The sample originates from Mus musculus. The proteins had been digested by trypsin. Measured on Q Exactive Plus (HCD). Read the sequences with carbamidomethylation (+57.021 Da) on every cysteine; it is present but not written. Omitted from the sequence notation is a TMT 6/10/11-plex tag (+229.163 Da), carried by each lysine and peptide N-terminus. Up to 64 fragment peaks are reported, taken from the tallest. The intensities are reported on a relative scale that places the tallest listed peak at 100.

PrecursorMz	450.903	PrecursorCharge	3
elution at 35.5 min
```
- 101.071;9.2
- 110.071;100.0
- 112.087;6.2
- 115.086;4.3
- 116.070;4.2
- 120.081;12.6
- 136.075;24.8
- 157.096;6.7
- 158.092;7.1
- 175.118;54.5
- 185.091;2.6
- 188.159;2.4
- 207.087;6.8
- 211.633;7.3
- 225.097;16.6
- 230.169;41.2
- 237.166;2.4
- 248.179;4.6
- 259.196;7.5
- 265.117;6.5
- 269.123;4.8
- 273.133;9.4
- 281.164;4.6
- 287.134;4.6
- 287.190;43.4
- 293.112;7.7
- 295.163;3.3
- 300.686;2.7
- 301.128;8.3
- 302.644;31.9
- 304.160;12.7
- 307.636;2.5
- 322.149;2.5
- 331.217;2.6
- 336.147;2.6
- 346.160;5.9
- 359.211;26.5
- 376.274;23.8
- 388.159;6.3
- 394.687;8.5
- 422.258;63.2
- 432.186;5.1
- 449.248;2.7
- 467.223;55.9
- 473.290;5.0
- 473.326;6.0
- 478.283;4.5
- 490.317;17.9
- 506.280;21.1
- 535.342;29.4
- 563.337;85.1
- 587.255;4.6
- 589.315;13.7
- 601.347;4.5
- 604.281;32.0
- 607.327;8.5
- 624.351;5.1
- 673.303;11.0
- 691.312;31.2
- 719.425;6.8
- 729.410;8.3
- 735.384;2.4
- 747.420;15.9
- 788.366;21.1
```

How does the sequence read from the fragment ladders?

At charge 3+, a precursor m/z of 450.903 gives a neutral mass of 1349.687 Da.

y fragments, read from the C-terminus, starting with one water and one proton (19.018):
y1 175.118: +156.100 = R
y2 304.160: +129.042 = E
y3 467.223: +163.063 = Y
y4 604.281: +137.058 = H
y5 691.312: +87.031 = S
y6 788.366: +97.054 = P
From the last y ion to the intact peptide (MH+): 562.33 = a gap that may be F + W, after taking off the terminal +229.16 (this step gives no order)

b ladder, read from the N-terminal end, beginning with a proton (1.007):
b1 287.190: +286.183 = G with the terminal +229.16
b3 563.337: +276.147 = a gap that may be L/I + Y (this step gives no order)
b5 747.420: +184.083 = a gap that may be P + S (this step gives no order)

These steps get as far as G<gap 276.147>PSHYER, leaving the gaps open.

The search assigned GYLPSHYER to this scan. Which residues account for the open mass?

276.147 Da is YL, whose residues add up to 276.147.
Peptide mass: 1349.693 Da (calculated).

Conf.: 0.99
Peak identities: y1 175.118, y2 304.160, y3 467.223, y4 604.281, y4^2+ 302.644, y5 691.312, y5^2+ 346.160, y6 788.366, y6^2+ 394.687, b1 287.190, b3 563.337, b5 747.420, y1-NH3 158.092, y2-NH3 287.134, y4-NH3 587.255, y5-H2O 673.303, b5-H2O 729.410, a1 259.196, a2 422.258, a3 535.342, a5 719.425, PS-CO internal 157.096, PS internal 185.091, SH-H2O internal 207.087, SH internal 225.097, YE-CO internal 265.117, HY-CO internal 273.133, YE internal 293.112, HY internal 301.128, PSH internal 322.149, SHY internal 388.159, Imm-H 110.071, Imm-R-NH3 112.087, Imm-Y 136.075, whole tag 230.169